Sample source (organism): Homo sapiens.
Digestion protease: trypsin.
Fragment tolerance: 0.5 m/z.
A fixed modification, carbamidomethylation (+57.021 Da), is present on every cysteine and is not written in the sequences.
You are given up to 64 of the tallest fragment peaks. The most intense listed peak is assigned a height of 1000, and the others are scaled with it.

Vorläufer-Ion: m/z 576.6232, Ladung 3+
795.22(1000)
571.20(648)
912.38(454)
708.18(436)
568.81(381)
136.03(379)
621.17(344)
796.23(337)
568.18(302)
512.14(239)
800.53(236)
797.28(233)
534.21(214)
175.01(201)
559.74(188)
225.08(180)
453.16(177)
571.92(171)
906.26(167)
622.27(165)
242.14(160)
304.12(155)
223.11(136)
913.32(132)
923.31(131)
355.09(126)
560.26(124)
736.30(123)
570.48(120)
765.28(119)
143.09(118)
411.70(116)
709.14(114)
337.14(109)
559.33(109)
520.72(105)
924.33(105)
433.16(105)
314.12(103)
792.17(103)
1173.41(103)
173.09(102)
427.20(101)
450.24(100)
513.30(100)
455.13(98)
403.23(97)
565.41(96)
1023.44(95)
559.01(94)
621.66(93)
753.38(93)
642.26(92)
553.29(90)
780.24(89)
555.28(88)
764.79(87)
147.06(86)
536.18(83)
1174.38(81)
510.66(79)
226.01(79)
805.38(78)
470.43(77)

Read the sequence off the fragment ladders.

A precursor at m/z 576.6232 with charge 3+ means a neutral mass of 1726.848 Da.

The y ions, taken from the C-terminus, build up from water plus a proton (19.018):
y1 175.01: +155.99 = R
y2 304.12: +129.11 = E
y3 433.16: +129.04 = E
y4 534.21: +101.05 = T
y5 621.17: +86.96 = S
y6 708.18: +87.01 = S
y7 795.22: +87.04 = S
y8 923.31: +128.09 = K/Q
y10 1173.41: +250.10 = perhaps H + L/I, or S + Y (order unknown)
End of the y ladder to MH+: 554.45 = a gap that this step does not resolve

Stepping through the b ions from the N-terminus, beginning from a proton (1.007):
b ion 314.12: +313.11 = a gap that this step does not resolve
b ion 555.28: +241.16 = perhaps K/Q + L/I (order unknown)
b ion 642.26: +86.98 = S
b ion 805.38: +163.12 = Y

From these steps alone: <gap 313.11><gap 241.16>SY(K/Q)SSSTEER.

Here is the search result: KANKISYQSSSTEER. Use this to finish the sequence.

313.11 Da is KAN, whose residues add up to 313.175.
241.16 Da is KI, whose residues add up to 241.179.
Whole peptide: calculated 1726.849 Da, measured 1726.848.

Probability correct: 99%
Peak labels:
imm(Y) 136.03
y1 175.01
y2 304.12
b3 314.12
b7(2+) 403.23
y3 433.16
y8-H2O(2+) 453.16
b9(2+) 510.66
y4 534.21
b5 555.28
parent-H2O(3+) 570.48
y5 621.17
b6 642.26
y6 708.18
y6 iso1 709.14
y13(2+) 765.28
y7 795.22
y7 iso1 796.23
y14(2+) 800.53
b7 805.38
y8-NH3 906.26
y8 923.31
y10 1173.41
y10 iso1 1174.38